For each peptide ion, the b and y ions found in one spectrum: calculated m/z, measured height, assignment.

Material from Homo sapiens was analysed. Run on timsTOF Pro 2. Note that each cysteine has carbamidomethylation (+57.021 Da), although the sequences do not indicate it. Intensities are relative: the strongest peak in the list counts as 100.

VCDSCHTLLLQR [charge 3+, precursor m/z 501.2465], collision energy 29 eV
'416.262': 65 (y3)
'440.772': 98 (y7++)
'529.346': 49 (y4)
'564.303': 75 (y9++)
'621.817': 97 (y10++)
'642.430': 16 (y5)
'701.832': 100 (y11++)
'743.477': 65 (y6)
'880.536': 92 (y7)
'1040.567': 34 (y8)
'1127.599': 46 (y9)

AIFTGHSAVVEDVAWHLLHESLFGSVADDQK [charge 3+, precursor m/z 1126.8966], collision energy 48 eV
'390.198': 51 (y3)
'505.225': 44 (y4)
'576.262': 55 (y5)
'663.838': 30 (b13++)
'819.384': 69 (y8)
'829.923': 100 (y15++)
'966.453': 33 (y9)
'1079.537': 42 (y10)
'1107.061': 36 (b20++)
'1333.167': 45 (y24++)

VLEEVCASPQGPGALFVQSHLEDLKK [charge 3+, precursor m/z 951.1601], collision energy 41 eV
'342.202': 54 (b3)
'388.292': 42 (y3)
'471.245': 100 (b4)
'485.272': 11 (y8++)
'503.319': 5 (y4)
'549.301': 57 (y9++)
'570.313': 46 (b5)
'672.370': 39 (y11++)
'728.912': 25 (y12++)
'730.344': 77 (b6)
'745.445': 38 (y6)
'801.381': 30 (b7)
'841.467': 74 (y15++)
'869.978': 53 (y16++)
'882.504': 16 (y7)
'888.413': 40 (b8)
'934.007': 56 (y17++)
'969.536': 48 (y8)
'982.534': 93 (y18++)
'1026.050': 28 (y19++)
'1061.568': 47 (y20++)
'1097.595': 25 (y9)
'1141.583': 80 (y21++)
'1170.546': 13 (b11)
'1191.118': 41 (y22++)
'1196.663': 37 (y10)
'1255.639': 59 (y23++)
'1320.160': 74 (y24++)

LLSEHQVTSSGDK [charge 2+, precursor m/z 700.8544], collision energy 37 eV
'319.161': 56 (y3)
'493.225': 49 (y5)
'594.273': 100 (y6)
'693.341': 65 (y7)
'807.436': 30 (b7)
'821.400': 74 (y8)
'958.459': 43 (y9)
'995.516': 43 (b9)
'1174.533': 73 (y11)

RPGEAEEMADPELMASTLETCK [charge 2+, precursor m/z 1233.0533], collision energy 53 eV
'307.143': 67 (y2)
'408.191': 73 (y3)
'537.234': 100 (y4)
'751.365': 42 (y6)
'900.388': 44 (b8)
'909.435': 69 (y8)
'971.425': 34 (b9)
'1086.452': 68 (b10)
'1379.655': 61 (y12)
'1425.631': 7 (b13)

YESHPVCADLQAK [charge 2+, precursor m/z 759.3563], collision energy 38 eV
'293.113': 11 (b2)
'346.208': 38 (y3)
'380.145': 8 (b3)
'459.293': 18 (y4)
'517.204': 82 (b4)
'574.320': 16 (y5)
'614.257': 28 (b5)
'645.357': 11 (y6)
'713.325': 16 (b6)
'805.387': 29 (y7)
'873.356': 12 (b7)
'904.456': 11 (y8)
'944.393': 12 (b8)
'1001.508': 100 (y9)
'1059.420': 37 (b9)
'1138.567': 6 (y10)
'1172.504': 14 (b10)
'1225.599': 5 (y11)
'1300.563': 11 (b11)
'1371.600': 1 (b12)

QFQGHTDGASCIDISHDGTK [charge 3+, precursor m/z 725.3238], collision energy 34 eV
'420.209': 47 (y4)
'436.188': 41 (b8++)
'436.709': 49 (y8++)
'493.251': 46 (y9++)
'515.223': 51 (b10++)
'557.268': 37 (y5)
'573.266': 45 (y10++)
'616.782': 33 (y11++)
'644.300': 49 (y6)
'652.301': 54 (y12++)
'680.812': 62 (y13++)
'709.294': 41 (b13++)
'738.325': 41 (y14++)
'757.384': 32 (y7)
'788.849': 37 (y15++)
'857.378': 34 (y16++)
'871.369': 44 (b8)
'872.411': 100 (y8)
'935.395': 38 (b17++)
'942.406': 41 (b9)
'949.919': 36 (y18++)
'985.495': 50 (y9)
'1023.453': 34 (y19++)
'1145.526': 26 (y10)
'1189.469': 20 (b11)
'1232.558': 25 (y11)
'1360.616': 24 (y13)
'1475.643': 34 (y14)

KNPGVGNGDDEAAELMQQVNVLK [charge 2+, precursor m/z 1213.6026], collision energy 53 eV
'473.308': 68 (y4)
'496.288': 29 (b5)
'553.309': 100 (b6)
'572.377': 54 (y5)
'828.494': 78 (y7)
'839.401': 6 (b9)
'954.428': 74 (b10)
'959.534': 47 (y8)
'1225.544': 50 (b13)